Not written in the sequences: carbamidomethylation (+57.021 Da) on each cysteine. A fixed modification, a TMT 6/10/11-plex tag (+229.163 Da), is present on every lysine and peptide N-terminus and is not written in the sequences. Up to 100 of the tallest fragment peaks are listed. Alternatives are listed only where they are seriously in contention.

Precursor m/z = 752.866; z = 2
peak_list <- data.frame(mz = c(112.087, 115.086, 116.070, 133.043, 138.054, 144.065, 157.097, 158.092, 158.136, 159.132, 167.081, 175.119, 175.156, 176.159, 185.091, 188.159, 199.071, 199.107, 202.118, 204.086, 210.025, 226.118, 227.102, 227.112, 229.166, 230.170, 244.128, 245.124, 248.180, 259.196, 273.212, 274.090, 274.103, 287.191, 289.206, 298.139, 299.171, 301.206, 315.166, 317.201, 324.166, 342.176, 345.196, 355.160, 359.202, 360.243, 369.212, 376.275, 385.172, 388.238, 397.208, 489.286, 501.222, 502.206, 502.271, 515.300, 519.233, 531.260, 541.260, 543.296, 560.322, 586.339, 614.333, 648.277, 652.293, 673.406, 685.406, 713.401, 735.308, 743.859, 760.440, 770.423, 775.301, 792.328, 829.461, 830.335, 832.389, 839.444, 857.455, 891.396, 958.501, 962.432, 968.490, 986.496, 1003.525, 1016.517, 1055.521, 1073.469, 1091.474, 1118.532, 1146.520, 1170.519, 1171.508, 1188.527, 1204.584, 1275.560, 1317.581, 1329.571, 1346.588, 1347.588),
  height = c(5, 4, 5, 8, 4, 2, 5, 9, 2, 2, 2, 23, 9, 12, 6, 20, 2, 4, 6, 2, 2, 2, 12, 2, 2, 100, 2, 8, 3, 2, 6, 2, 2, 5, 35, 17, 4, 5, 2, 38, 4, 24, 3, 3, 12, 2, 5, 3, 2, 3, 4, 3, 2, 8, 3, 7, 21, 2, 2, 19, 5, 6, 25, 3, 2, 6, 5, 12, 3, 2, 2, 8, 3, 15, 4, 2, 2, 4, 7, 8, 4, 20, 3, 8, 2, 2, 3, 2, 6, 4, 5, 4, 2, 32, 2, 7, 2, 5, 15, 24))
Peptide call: SPEAVGSECPSR (0.99)
Modifications: only the fixed ones
Monoisotopic mass: 1503.7190 Da
Bond coverage: 10 of 11
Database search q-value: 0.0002
Source protein: Beta/gamma crystallin domain-containing protein 1 (CRYBG1, Q9Y4K1)
Location: 941-952
Measured neutral mass: 1503.717 Da
Order taken from the database: P10-S11
Peak assignments: {"175.119": "y1", "359.202": "y3", "519.233": "y4", "648.277": "y5", "735.308": "y6", "792.328": "y7", "891.396": "y8", "962.432": "y9", "1091.474": "y10", "1188.527": "y11", "317.201": "b1", "543.296": "b3", "614.333": "b4", "713.401": "b5", "770.423": "b6", "857.455": "b7", "986.496": "b8", "1146.520": "b9", "158.092": "y1-NH3", "245.124": "y2-NH3", "342.176": "y3-NH3", "501.222": "y4-H2O", "502.206": "y4-NH3", "775.301": "y7-NH3", "1073.469": "y10-H2O", "1170.519": "y11-H2O", "1171.508": "y11-NH3", "839.444": "b7-H2O", "968.490": "b8-H2O", "289.206": "a1", "515.300": "a3", "586.339": "a4", "685.406": "a5", "829.461": "a7", "958.501": "a8", "1118.532": "a9", "743.859": "precursor-H2O++", "157.097": "internal VG", "167.081": "internal PS-H2O", "185.091": "internal PS", "199.107": "internal PE-CO", "226.118": "internal VGS-H2O", "227.102": "internal PE", "244.128": "internal VGS", "274.103": "internal GSE", "298.139": "internal PEA", "315.166": "internal AVGS", "397.208": "internal PEAV", "541.260": "internal PEAVGS", "112.087": "imm. R-NH3", "133.043": "imm. C(cam)", "230.170": "intact tag"}
Likely also present: ASTALSNEQQAR, charge 2, m/z 752.90; its peaks: b2 388.238, b3 489.286, y4 502.271, b4 560.322, b5 673.406, b6 760.440, y7 832.389, b8 1003.525, y11 1204.584

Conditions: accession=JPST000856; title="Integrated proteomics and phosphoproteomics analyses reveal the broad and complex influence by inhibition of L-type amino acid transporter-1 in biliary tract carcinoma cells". Source species: Homo sapiens. Digested with trypsin. Recorded on Q Exactive.